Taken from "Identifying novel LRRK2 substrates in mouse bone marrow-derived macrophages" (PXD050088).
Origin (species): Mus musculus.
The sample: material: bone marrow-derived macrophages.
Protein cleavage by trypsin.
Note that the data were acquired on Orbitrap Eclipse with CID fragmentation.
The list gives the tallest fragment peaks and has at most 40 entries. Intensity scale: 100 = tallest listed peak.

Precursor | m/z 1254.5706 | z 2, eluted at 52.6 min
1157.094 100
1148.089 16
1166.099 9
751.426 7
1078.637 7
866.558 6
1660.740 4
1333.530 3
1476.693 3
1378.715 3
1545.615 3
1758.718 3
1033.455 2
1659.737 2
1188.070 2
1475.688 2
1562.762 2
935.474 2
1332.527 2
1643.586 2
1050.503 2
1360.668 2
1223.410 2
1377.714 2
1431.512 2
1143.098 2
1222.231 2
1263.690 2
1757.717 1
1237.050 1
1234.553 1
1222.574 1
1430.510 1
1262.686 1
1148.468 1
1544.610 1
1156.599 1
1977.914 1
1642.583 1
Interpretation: (tmtpro)-EK(tmtpro)PDS(ph)DDS(ph)DGENK(tmtpro)
Probability: 90%
Also possible: none found
Modifications: a TMTpro tag on the N-terminus, a TMTpro tag on K2, phosphorylation on S5, phosphorylation on S8 and a TMTpro tag on K13
Chemical formula: C79[13C]21H163N19[15N]6O44P2
Calculated mass: 2507.1288 Da
Precursor mass error: -0.8 ppm
Bonds covered: 5 of 12
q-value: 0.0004
Organism: Mus musculus
Observed mass: 2507.127 Da
Residues the ladder does not order: E1-K2, P3-D4, S5-D6, S8-D9, G10-K13
Assignments:
1157.094 100 "?"
1148.089 16 "?"
1166.099 9 "?"
751.426 7 "y4"
1078.637 7 "b4"
866.558 6 "b2"
1660.740 4 "?"
1333.530 3 "?"
1476.693 3 "b7 isotope"
1378.715 3 "b7-H3PO4 isotope"
1545.615 3 "?"
1758.718 3 "b9 isotope"
1033.455 2 "y6"
1659.737 2 "b9-H3PO4"
1188.070 2 "?"
1475.688 2 "b7"
1562.762 2 "?"
935.474 2 "y6-H3PO4"
1332.527 2 "y9-H3PO4"
1643.586 2 "y11 isotope"
1050.503 2 "y7-H3PO4"
1360.668 2 "b6"
1223.410 2 "?"
1377.714 2 "b7-H3PO4"
1431.512 2 "y9 isotope"
1143.098 2 "?"
1222.231 2 "?"
1263.690 2 "b6-H3PO4 isotope"
1757.717 1 "b9"
1237.050 1 "?"
1234.553 1 "?"
1222.574 1 "?"
1430.510 1 "y9"
1262.686 1 "b6-H3PO4"
1148.468 1 "y7"
1544.610 1 "y11-H3PO4"
1156.599 1 "?"
1977.914 1 "?"
1642.583 1 "y11"